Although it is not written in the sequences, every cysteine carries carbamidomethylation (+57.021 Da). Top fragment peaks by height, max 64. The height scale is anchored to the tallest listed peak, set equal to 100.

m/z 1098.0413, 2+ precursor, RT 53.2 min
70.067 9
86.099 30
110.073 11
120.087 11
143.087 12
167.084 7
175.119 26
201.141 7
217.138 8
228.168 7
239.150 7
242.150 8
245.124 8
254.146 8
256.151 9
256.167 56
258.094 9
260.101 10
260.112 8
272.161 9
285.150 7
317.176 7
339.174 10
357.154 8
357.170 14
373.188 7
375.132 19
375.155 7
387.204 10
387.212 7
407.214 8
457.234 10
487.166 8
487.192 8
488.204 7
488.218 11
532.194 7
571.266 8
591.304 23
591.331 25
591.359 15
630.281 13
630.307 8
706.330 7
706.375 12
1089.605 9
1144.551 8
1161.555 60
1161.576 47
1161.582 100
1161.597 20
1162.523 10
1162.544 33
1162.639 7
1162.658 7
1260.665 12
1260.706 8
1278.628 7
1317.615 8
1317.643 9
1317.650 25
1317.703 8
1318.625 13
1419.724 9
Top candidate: [Carbamyl]-VIMQDFTGVPCVVDLATMR - 85%
Mass error: +4.4 ppm
Explained intensity: 34%
Neutral mass: 2194.068 Da
Order taken from the database: V1-I2, Q4-D5, F6-T7, P10-D14, L15-A16, T17-M18
Labelled peaks: 175.119 y1; 407.214 y3; 591.331 y5; 1161.576 y10; 1260.665 y11; 1317.650 y12; 256.167 b2; 387.204 b3; 630.281 b5; 1144.551 y10-NH3; 228.168 a2; 373.188 internal-IMQ; 375.132 internal-MQD; 488.218 internal-IMQD; 70.067 Imm-P; 86.099 Imm-L/I

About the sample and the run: The biological source of the sample is Streptomyces globisporus. Experimental condition: material: mycelium; setting: rhizosphere isolate of wild medicinal plants; medium: ISP-4 broth; time: 3 days growth; extract: intracellular proteins, tryptic digest. Proteolysis was carried out with trypsin. Instrument | TripleTOF 5600.